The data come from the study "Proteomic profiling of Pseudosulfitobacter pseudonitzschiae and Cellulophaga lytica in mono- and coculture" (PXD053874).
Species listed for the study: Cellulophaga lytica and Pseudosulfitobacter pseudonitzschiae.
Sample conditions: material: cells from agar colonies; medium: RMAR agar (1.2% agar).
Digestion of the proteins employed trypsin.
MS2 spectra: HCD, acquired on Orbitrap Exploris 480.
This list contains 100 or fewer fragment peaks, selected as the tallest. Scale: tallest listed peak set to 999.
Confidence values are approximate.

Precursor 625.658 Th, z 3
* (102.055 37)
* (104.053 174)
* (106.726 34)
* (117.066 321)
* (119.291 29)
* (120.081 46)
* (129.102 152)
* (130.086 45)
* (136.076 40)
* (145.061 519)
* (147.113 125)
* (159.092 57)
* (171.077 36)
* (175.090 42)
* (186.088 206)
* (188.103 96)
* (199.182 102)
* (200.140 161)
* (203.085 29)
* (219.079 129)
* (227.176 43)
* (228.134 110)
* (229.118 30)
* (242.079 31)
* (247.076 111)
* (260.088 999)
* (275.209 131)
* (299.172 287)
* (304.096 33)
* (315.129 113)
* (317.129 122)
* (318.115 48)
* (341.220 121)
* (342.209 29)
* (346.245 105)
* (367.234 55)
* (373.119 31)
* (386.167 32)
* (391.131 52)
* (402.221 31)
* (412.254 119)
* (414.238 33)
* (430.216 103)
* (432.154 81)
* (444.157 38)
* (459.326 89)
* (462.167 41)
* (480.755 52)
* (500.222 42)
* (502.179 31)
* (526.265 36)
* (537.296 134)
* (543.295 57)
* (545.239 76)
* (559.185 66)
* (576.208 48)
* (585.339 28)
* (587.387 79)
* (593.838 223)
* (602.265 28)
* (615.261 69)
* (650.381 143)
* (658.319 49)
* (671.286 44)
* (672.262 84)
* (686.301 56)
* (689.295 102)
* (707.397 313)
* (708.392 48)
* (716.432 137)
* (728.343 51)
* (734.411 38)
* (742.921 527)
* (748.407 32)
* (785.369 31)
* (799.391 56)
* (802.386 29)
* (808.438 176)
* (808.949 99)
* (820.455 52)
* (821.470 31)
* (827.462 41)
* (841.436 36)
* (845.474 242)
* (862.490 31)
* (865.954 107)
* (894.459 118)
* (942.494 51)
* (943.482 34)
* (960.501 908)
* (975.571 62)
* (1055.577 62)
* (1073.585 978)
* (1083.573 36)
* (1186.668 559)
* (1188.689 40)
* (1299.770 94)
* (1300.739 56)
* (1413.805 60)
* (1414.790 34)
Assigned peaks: b3 260.088, y9 1073.585, y8 960.501, y10 1186.668, y13^2+ 742.921, b2 145.061, a2 117.066, y12^2+ 707.397, int. ANL 299.172, y7 845.474, y10^2+ 593.838, int. AN 186.088, y14^2+ 808.438, immonium M 104.053, int. AK 200.140, y1-H2O 129.102, y11^2+ 650.381, y6 716.432, y9^2+ 537.296, y2 275.209, int. DM-CO 219.079, y1 147.113, int. MAN 317.129, int. NLL 341.220, int. ANLL 412.254, y16^2+ 894.459, int. DM 247.076, int. NL 228.134, y15^2+ 865.954, y3 346.245, b7 689.295, int. LL-CO 199.182, y4 459.326, b7-NH3 672.262, int. DMAN 432.154, y5 587.387, b6-NH3 559.185, y9-H2O 1055.577, y12 1413.805, b4 391.131, y8^2+ 480.755, y8-H2O 942.494, int. DMA 318.115, b6 576.208, y1-NH3 130.086, b7-H2O 671.286, int. LL 227.176, int. MA-CO 175.090, b5 462.167, y7-H2O 827.462, b5-H2O 444.157, y13-NH3^2+ 734.411, immonium E 102.055, y8-NH3 943.482, int. GDM 304.096, y7-H2O^2+ 414.238, b4-H2O 373.119, b3-H2O 242.079, int. DEEQ 502.179, int. ID 229.118, int. MA 203.085, b8 802.386
Interpretation: SGDMANLLIDEEQLAKK [confident]
Modified residues: none | Theoretical neutral mass: 1873.9455 Da | Matched intensity: 84% | Bonds covered: 16 of 16 | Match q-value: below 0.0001 | From protein: Octanoyltransferase (lipB, F0RBA7) | Residues: 63-79 | Taxon: Cellulophaga lytica | Precursor neutral mass: 1873.952 Da